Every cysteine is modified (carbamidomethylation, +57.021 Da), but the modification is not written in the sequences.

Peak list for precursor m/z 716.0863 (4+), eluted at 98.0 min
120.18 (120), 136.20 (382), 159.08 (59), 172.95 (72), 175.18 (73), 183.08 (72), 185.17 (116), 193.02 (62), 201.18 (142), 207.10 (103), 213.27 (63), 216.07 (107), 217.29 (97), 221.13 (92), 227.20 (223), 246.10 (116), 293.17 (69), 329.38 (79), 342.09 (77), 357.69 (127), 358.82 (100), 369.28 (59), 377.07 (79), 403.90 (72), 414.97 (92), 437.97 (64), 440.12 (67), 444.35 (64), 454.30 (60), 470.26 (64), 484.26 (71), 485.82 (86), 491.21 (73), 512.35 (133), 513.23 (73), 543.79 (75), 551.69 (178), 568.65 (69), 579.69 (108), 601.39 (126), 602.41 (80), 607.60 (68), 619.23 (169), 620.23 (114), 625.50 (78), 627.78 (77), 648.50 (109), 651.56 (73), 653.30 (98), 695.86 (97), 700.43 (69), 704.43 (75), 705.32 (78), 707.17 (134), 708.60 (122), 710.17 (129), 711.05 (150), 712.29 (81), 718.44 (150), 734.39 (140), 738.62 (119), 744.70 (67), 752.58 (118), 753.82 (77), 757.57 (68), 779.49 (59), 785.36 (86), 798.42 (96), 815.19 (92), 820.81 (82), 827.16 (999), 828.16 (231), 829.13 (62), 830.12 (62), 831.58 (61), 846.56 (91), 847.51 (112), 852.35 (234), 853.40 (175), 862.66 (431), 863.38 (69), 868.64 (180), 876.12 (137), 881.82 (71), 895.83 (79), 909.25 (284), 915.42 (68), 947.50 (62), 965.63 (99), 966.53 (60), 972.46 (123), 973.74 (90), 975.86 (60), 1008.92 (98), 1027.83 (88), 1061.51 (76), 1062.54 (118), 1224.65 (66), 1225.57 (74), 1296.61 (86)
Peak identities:
120.18 immonium F
136.20 immonium Y
246.10 y2+
512.35 y4+
601.39 b6-H2O+
619.23 b6+
625.50 y5+
648.50 y10++
700.43 b7-H2O+
718.44 b7+ or b14++
785.36 y6+
827.16 y13++
847.51 b8+
862.66 y14++
965.63 b18-H2O++
972.46 y16++
1061.51 y8+
1224.65 y9+
Interpretation: AGFETLVEAGYAPEMAYFECLHEVK
Chance of being right: 99%
Modifications: only the fixed ones
Precursor error: +2.5 ppm
Cleavages seen: 12 of 24
Neutral mass: 2860.316 Da

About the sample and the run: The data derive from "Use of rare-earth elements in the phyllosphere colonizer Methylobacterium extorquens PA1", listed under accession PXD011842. The specimen is from Methylorubrum extorquens PA1. The proteins underwent trypsin digestion. Mass spectrometer Orbitrap Fusion, fragmentation HCD. Fragment m/z values are accurate only to about 0.5.